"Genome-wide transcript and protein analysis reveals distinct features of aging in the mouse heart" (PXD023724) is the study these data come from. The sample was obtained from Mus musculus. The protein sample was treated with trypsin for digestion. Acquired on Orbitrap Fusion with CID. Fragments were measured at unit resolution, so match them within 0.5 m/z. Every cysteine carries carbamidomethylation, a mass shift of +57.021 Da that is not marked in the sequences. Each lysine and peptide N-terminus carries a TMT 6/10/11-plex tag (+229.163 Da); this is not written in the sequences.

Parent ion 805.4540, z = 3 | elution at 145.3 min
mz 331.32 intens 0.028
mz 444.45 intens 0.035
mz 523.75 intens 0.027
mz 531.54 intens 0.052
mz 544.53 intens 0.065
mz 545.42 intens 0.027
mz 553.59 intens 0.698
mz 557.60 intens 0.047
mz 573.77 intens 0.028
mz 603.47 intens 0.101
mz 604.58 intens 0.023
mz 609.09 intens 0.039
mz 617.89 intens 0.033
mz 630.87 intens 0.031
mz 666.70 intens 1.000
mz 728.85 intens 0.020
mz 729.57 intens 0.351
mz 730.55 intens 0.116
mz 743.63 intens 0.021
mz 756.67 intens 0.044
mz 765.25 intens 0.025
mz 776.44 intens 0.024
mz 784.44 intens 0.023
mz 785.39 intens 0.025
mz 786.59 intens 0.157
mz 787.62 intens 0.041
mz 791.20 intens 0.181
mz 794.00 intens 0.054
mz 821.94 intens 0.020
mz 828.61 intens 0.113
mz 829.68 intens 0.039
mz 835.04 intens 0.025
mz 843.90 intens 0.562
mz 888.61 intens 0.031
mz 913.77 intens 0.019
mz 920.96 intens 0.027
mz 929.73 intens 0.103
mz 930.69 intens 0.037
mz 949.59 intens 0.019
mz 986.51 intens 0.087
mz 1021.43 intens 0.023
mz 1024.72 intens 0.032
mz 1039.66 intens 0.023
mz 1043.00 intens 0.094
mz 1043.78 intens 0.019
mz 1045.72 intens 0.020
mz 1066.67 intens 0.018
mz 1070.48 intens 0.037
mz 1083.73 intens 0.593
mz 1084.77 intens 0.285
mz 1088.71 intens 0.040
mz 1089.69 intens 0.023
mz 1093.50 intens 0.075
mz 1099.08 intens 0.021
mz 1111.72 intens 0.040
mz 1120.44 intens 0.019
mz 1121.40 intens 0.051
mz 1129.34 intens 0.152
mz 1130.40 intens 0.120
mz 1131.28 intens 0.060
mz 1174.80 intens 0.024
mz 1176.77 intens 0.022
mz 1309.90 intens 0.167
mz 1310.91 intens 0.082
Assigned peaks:
b1 331.32
b2 444.45
b3 557.60
b11 2+ 666.70
b5 729.57
b5 iso1 730.55
b13-H2O 2+ 756.67
y7 786.59
y7 iso1 787.62
y15 2+ 794.00
b6 828.61
b6 iso1 829.68
y16 2+ 843.90
y18 2+ 929.73
y19 2+ or y9 986.51
b8 1024.72
y20 2+ 1043.00
y10 1083.73
y10 iso1 1084.77
b20-H2O 2+ 1111.72
Best candidate: TLLGDVPVVADPTVPNVTVTR with a sodium ion in place of a proton (+21.982 Da) (unlocalised) 0.40
Measured neutral mass: 2413.340 Da